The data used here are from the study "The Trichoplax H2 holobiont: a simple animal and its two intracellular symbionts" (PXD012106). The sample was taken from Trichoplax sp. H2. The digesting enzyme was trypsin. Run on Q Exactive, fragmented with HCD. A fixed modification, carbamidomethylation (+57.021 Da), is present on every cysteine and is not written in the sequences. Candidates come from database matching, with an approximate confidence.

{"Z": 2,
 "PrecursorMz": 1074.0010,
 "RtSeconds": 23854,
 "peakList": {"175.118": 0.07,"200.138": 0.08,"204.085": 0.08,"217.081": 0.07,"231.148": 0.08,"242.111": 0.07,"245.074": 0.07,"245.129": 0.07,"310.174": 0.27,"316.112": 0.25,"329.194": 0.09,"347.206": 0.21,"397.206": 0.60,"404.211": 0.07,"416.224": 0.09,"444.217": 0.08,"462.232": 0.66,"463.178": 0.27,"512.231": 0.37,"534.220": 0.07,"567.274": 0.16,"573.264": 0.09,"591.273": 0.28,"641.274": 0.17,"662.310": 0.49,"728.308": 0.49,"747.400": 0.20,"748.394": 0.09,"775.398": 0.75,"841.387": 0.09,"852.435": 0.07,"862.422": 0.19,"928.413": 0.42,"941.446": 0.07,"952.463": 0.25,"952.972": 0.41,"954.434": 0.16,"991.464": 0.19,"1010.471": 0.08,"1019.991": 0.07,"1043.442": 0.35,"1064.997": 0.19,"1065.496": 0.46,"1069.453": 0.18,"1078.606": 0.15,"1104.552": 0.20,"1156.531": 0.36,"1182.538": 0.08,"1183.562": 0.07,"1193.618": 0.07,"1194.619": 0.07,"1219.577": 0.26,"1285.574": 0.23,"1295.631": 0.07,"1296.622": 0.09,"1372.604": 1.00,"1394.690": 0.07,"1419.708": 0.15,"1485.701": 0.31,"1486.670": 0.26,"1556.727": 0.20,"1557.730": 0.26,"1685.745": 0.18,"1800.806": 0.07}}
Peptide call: KAFDEAISELDSLSEDSYK, near certain, 99%
Precursor error: -3.7 ppm
Backbone bonds with an ion: 16 of 18
Source protein: 14-3-3 domain-containing protein (TRIADDRAFT_63361, B3S468)
Position in protein: 198-216
Residues the ladder does not order: K1-A2, Y18-K19
Ions assigned:
200.138  b2
217.081  int(SE)
245.074  int(DE)
310.174  y2
316.112  int(DEA)
329.194  b3-H2O
347.206  b3
397.206  y3
444.217  b4-H2O
462.232  b4
463.178  int(AFDE)
512.231  y4
573.264  b5-H2O
591.273  b5
641.274  y5
662.310  b6
728.308  y6
747.400  a7
775.398  b7
841.387  y7
862.422  b8
928.413  y8
991.464  b9
1043.442  y9
1064.997  prec-H2O²⁺
1065.496  prec-NH3²⁺
1104.552  b10
1156.531  y10
1219.577  b11
1285.574  y11
1372.604  y12
1485.701  y13
1556.727  y14
1557.730  y14 isotope
1800.806  y16